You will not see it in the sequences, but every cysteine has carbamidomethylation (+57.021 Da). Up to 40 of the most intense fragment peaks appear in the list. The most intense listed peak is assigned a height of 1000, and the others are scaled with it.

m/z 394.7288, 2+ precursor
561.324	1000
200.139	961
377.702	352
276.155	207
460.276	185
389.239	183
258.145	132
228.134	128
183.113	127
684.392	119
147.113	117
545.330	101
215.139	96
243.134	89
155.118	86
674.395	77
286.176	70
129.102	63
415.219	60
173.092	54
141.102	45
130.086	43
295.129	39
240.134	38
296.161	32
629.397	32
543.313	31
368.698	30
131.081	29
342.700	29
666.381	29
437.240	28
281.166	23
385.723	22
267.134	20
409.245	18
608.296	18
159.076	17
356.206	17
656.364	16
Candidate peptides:
#1 NITALEK (0.99)
PTMs: none
Calculated monoisotopic mass: 787.4440 Da
Error: -1.2 ppm
Intensity explained: 73%
Cleavages seen: 5 of 6
Observed mass: 787.443 Da
What each peak is: y(1)-18 (129.10); y(1)-17 (130.09); y(1) (147.11); TA internal (173.09); a(2) (200.14); IT internal (215.14); b(2) (228.13); LE internal (243.13); y(2)-18 (258.15); y(2) (276.16); y(5)(2+) (281.17); ITA internal (286.18); prec-18(2+) (385.72); y(3) (389.24); TALE internal (415.22); y(4) (460.28); y(5)-18 (543.31); y(5) (561.32)

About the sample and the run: Sample conditions: run type: standard. Note that fragmentation was by HCD. No biological sample was used; the peptides were synthesised.